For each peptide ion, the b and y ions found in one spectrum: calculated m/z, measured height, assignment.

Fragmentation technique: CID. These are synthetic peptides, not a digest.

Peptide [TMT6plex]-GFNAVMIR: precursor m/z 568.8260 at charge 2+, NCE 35
175.119(0.19)[y1] 259.660(0.02)[y4^2] 287.192(0.08)[b1] 288.203(0.05)[y2] 419.243(0.07)[y3] 425.734(0.02)[y7^2] 434.260(0.08)[b2] 518.312(0.07)[y4] 548.303(0.24)[b3] 589.349(0.10)[y5]
619.340(0.59)[b4] 703.392(0.14)[y6] 718.409(0.97)[b5] 849.449(1.00)[b6] 850.460(0.50)[y7] 962.533(0.40)[b7]

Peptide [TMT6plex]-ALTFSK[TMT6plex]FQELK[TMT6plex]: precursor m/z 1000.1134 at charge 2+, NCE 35
301.207(0.06)[b1] 376.276(0.52)[y1] 414.291(0.14)[b2] 489.360(0.57)[y2] 515.339(0.48)[b3] 553.852(0.03)[b6^2] 618.402(0.39)[y3] 625.897(0.17)[y6^2] 627.387(0.03)[b7^2] 662.407(0.24)[b4]
669.413(0.03)[y7^2] 691.416(0.23)[b8^2] 742.948(0.20)[y8^2] 746.461(0.26)[y4] 749.440(0.19)[b5] 755.937(1.00)[b9^2] 793.471(0.47)[y9^2] 812.479(0.72)[b10^2] 850.013(0.67)[y10^2] 893.529(0.67)[y5]
1106.697(0.47)[b6] 1250.787(0.51)[y6] 1253.766(0.35)[b7] 1337.819(0.61)[y7] 1381.824(0.35)[b8] 1484.888(0.41)[y8] 1510.867(0.97)[b9] 1585.935(0.58)[y9] 1623.951(0.79)[b10] 1699.019(0.24)[y10]

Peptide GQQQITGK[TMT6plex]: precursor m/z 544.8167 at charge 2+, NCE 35
186.087(0.03)[b2] 314.146(0.09)[b3] 376.276(0.17)[y1] 433.297(0.51)[y2] 442.204(0.14)[b4] 452.277(0.34)[y6^2] 516.306(0.03)[y7^2] 534.345(1.00)[y3] 555.289(0.43)[b5] 647.429(0.29)[y4]
656.336(0.29)[b6] 713.358(0.06)[b7] 775.488(0.17)[y5] 903.546(0.03)[y6]